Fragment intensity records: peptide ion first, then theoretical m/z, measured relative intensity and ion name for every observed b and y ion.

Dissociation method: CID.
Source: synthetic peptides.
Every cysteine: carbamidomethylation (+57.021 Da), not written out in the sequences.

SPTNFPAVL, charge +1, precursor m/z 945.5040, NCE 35
302.207 = 1 (y3)
399.260 = 19 (y4)
400.183 = 5 (b4)
546.329 = 12 (y5)
547.251 = 69 (b5)
644.304 = 3 (b6)
660.372 = 5 (y6)
715.341 = 16 (b7)
761.419 = 4 (y7)
814.409 = 100 (b8)
858.472 = 2 (y8)

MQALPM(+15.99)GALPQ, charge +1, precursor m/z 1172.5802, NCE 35
331.143 = 1 (b3)
357.213 = 1 (y3)
428.250 = 1 (y4)
444.228 = 1 (b4)
485.272 = 1 (y5)
541.280 = 1 (b5)
632.307 = 1 (y6)
688.316 = 2 (b6)
729.360 = 36 (y7)
745.337 = 8 (b7)
816.374 = 15 (b8)
842.444 = 4 (y8)
913.481 = 2 (y9)
929.458 = 100 (b9)
1026.511 = 3 (b10)
1041.540 = 1 (y10)

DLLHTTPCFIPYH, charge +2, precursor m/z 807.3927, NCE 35
229.118 = 1 (b2)
319.140 = 3 (y2)
341.182 = 1 (b6^2)
342.202 = 1 (b3)
416.193 = 56 (y3)
467.218 = 1 (y7^2)
479.261 = 11 (b4)
529.277 = 6 (y4)
543.258 = 1 (b9^2)
568.266 = 1 (y9^2)
580.309 = 12 (b5)
599.800 = 1 (b10^2)
636.795 = 38 (y10^2)
648.326 = 1 (b11^2)
676.345 = 3 (y5)
681.357 = 17 (b6)
693.337 = 10 (y11^2)
729.858 = 1 (b12^2)
749.879 = 11 (y12^2)
778.409 = 2 (b7)
836.376 = 2 (y6)
933.429 = 46 (y7)
938.440 = 2 (b8)
1034.476 = 23 (y8)
1085.508 = 10 (b9)
1135.524 = 31 (y9)
1198.593 = 100 (b10)
1272.583 = 7 (y10)
1295.645 = 2 (b11)
1385.667 = 1 (y11)
1458.709 = 16 (b12)

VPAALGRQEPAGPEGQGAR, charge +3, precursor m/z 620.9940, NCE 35
197.128 = 5 (b2)
216.122 = 1 (y4^2)
246.156 = 1 (y2)
268.166 = 4 (b3)
303.178 = 3 (y3)
309.154 = 1 (y6^2)
333.208 = 1 (b7^2)
339.203 = 7 (b4)
357.680 = 24 (y7^2)
386.191 = 16 (y8^2)
397.238 = 3 (b8^2)
421.709 = 1 (y9^2)
431.236 = 2 (y4)
452.287 = 16 (b5)
461.759 = 22 (b9^2)
470.236 = 59 (y10^2)
488.258 = 18 (y5)
509.308 = 2 (b6)
510.285 = 11 (b10^2)
534.757 = 3 (y11^2)
545.804 = 22 (b11^2)
574.315 = 29 (b12^2)
598.786 = 3 (y12^2)
617.300 = 1 (y6)
665.409 = 2 (b7)
676.837 = 5 (y13^2)
687.362 = 10 (b14^2)
705.348 = 100 (y14^2)
714.353 = 31 (y7)
761.890 = 69 (y15^2)
771.374 = 34 (y8)
779.902 = 2 (b16^2)
793.468 = 2 (b8)
808.413 = 1 (b17^2)
842.411 = 10 (y9)
922.510 = 28 (b9)
939.464 = 28 (y10)
1019.563 = 1 (b10)
1068.507 = 1 (y11)
1090.600 = 7 (b11)
1147.622 = 9 (b12)
1196.565 = 1 (y12)